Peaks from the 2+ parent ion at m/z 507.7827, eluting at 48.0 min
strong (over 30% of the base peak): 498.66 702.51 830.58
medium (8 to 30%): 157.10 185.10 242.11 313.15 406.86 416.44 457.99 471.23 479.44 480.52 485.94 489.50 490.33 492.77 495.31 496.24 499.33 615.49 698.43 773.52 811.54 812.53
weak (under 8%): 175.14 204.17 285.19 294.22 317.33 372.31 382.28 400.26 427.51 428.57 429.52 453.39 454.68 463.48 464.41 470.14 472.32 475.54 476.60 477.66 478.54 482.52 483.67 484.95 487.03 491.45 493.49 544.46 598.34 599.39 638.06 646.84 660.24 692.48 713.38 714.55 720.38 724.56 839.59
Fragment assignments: 204.17 (y_2) | 317.33 (y_3) | 416.44 (y_4) | 544.46 (y_5) | 615.49 (y_6) | 702.51 (y_7) | 773.52 (y_8) | 830.58 (y_9) | 185.10 (b_2) | 242.11 (b_3) | 313.15 (b_4) | 400.26 (b_5) | 471.23 (b_6) | 599.39 (b_7) | 698.43 (b_8) | 811.54 (b_9) | 406.86 (y_9-H2O(2+)) | 382.28 (b_5-H2O) | 157.10 (a_2) | 285.19 (a_4) | 372.31 (a_5) | 498.66 (prec-H2O(2+))
Assignment: [Delta:H(2)C(2)]-SAGASAQVLGK
Conf.: 80%
Observed mass: 1013.551 Da

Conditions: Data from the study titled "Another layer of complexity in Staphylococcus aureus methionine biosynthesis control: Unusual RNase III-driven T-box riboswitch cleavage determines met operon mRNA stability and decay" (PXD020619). The origin of the sample is Staphylococcus aureus subsp. aureus str. Newman. The sample was digested using trypsin. Fragmentation mode: CID. Expect fragment mass errors of up to 0.5 m/z.